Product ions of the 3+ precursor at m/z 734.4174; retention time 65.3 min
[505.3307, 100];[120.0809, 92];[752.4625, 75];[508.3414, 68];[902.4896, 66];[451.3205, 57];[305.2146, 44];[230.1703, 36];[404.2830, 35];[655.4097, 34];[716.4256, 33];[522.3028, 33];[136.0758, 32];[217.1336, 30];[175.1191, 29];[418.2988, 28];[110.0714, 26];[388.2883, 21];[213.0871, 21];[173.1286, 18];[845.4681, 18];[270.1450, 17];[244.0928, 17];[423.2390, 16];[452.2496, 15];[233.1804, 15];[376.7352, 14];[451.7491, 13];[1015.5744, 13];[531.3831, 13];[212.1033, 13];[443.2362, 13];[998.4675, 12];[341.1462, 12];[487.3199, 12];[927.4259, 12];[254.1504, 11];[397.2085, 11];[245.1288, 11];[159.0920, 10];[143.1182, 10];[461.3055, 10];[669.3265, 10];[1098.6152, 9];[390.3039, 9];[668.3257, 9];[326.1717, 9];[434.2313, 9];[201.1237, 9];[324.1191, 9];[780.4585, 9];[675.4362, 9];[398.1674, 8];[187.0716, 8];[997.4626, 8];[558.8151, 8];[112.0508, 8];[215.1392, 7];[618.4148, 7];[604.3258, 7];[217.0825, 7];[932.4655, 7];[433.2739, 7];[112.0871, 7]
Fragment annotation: 451.3205: y1 +K[TMTpro], 508.3414: y2 +G, 655.4097: y3 +F, 752.4625: y4 +P, 376.7352: y4++, 404.2830: b1 +[TMTpro]-V, 505.3307: b2 +T, 716.4256: b4 +PN, 845.4681: b5 +E, 902.4896: b6 +G, 1015.5744: b7 +L, 487.3199: b2-H2O, 1098.6152: b8-H2O, 173.1286: internal-TV-CO, 187.0716: internal-EG, 201.1237: internal-TV, 212.1033: internal-PN, 215.1392: internal-LT, 217.1336: internal-FP-CO, 244.0928: internal-NE, 245.1288: internal-FP, 341.1462: internal-PNE, 398.1674: internal-PNEG, 120.0809: imm(F), 305.2146: cleaved tag
Proposed peptide: [TMTpro]-VTPNEGLTVSFPFGK[TMTpro] 99%
Modifications: a TMTpro tag on the N-terminus and a TMTpro tag on K15; Chemical formula: C90[13C]14H163N19[15N]4O28; Calculated monoisotopic mass: 2200.2389 Da; Share of listed intensity explained: 60%; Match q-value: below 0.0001; Source protein: Protein RRP5 homolog (PDCD11, Q14690); Protein positions: 1240-1254; Taxon: Homo sapiens; Order not shown by the fragments: P3-N4, T8-F11

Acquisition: organism=Homo sapiens. Recorded for this sample: strain: LNCaP; material: nuclear lysate. Peptides were generated by digestion with trypsin. Tandem mass spectra were obtained on Orbitrap Exploris 480 by means of HCD fragmentation.